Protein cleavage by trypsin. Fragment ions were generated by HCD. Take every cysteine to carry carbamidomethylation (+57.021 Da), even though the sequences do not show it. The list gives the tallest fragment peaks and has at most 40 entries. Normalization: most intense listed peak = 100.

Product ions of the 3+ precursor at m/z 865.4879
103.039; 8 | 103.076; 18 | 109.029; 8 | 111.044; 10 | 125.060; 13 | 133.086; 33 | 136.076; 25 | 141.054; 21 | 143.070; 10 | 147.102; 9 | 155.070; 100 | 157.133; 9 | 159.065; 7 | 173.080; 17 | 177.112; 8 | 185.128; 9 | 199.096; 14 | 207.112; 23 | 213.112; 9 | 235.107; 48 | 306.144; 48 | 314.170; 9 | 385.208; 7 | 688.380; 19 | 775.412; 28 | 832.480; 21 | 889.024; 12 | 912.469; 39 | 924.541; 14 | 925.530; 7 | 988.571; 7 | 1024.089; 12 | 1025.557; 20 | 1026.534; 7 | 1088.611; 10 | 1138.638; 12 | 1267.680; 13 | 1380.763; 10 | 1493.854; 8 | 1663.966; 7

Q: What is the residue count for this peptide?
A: The peptide has 24 residues.

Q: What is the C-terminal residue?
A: Arginine (R).

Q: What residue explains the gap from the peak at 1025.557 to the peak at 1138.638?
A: They sit 113.081 apart, and that matches leucine or isoleucine (L/I) (residue mass 113.084).

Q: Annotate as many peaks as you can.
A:
ion	m/z
y6	688.380
y7 +S	775.412
y8 +H	912.469
y9 +L	1025.557
y10 +L	1138.638
y11 +E	1267.680
y12 +L	1380.763
y13 +L	1493.854
y15 +GL	1663.966
y15(2+)	832.480
y16(2+) +I	889.024
y17(2+) +A	924.541
y18(2+) +Q	988.571
y19(2+) +A	1024.089
y20(2+) +E	1088.611
b2 +YA	235.107
b3 +A	306.144
a2	207.112
int. AL-CO	157.133
int. AL	185.128
int. ALE	314.170
int. AALE	385.208
immonium Y	136.076

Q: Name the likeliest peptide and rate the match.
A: YAALEAQAIGLLLELLHSPMTIAR
Est. probability: 99%

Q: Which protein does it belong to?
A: Radial spoke head 14 homolog (RSPH14, Q9UHP6), residues 266 to 289.

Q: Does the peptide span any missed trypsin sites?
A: Missed sites: 0.

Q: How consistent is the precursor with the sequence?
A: The expected m/z is 865.4840, making the error +4.5 ppm.

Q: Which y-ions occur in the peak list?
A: y6, y7, y8, y9, y10, y11, y12, y13, y15, y16, y17, y18, y19 and y20.